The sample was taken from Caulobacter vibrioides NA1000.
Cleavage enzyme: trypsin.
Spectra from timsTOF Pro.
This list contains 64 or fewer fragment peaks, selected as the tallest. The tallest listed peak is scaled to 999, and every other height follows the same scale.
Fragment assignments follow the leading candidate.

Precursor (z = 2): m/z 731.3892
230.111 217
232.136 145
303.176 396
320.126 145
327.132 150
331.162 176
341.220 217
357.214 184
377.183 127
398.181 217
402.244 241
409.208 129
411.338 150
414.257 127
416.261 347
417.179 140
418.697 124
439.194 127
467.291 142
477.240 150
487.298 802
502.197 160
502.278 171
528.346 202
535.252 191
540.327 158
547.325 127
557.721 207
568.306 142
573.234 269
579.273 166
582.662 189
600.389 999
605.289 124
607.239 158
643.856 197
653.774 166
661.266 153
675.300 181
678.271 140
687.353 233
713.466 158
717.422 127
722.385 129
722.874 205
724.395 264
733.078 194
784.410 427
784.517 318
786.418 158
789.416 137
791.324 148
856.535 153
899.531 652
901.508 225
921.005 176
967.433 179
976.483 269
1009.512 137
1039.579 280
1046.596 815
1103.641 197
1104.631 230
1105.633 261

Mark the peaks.
- y3+ +AGR, 303.18
- y4+ +I, 416.26
- y5+ +A, 487.30
- y6+ +L, 600.39
- y7+ +L, 713.47
- y9+ +DA, 899.53
- y10+ +F, 1046.60
- b3+ +ASA, 230.11
- b7+, 678.27
- y14-NH3++, 687.35
- precursor-H2O++, 722.39
- precursor-NH3++, 722.87
- internal-GFD, 320.13

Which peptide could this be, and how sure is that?
ASAEGFDALLAIAGR, firm, 99%

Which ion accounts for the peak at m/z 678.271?
m/z 678.271: b7+, the first 7 residues (ASAEGFD), charge 1+.

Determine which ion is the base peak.
That peak, m/z 600.389, is y6+: the last 6 residues (LAIAGR), charge 1+.